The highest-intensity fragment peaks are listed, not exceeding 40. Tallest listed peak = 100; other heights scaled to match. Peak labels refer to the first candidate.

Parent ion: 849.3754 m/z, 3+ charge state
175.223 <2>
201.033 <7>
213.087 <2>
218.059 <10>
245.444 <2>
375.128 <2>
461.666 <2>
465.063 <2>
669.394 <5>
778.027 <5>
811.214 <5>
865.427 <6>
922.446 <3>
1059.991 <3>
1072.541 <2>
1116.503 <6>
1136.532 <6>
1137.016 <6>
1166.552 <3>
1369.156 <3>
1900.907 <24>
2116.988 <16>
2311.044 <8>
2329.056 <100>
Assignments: 669.394 y7; 1072.541 y10 +DKC(+57.02); 922.446 y17(2+); 1900.907 y18 +G; 2116.988 y20 +TD; 1116.503 y21(2+) +D; 2329.056 y22 +P; 218.059 b2 +GC(+57.02); 2311.044 y22-H2O; 213.087 internal PD
Call: GC(+57.02)PDTDGDGIADKD(+57.02)DKC(+57.02)PTVAGPK
Certainty: 5%
Lower-ranked matches: GC(+57.02)PDTDGDGIAD(+57.02)KDDKC(+57.02)PTVAGPK, 5%; GC(+57.02)PDTDGD(+57.02)GIADKDDKC(+57.02)PTVAGPK, 5%; GC(+57.02)PDTD(+57.02)GDGIADKDDKC(+57.02)PTVAGPK, 5%
Neutral mass: 2545.104 Da

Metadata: Sample: Flavobacterium johnsoniae. Sample details: strain: CJ1827 (streptomycin-resistant derivative of ATCC 17061); material: cell lysate; medium: Casitone Yeast Extract (CYE); extract: anti-GFP co-immunoprecipitation after DSSO cross-linking. Protein digestion was performed with trypsin. The data come from Q Exactive Plus. Peaks come from MaxQuant's processed lists, in which most multiply charged fragments are given as 1+.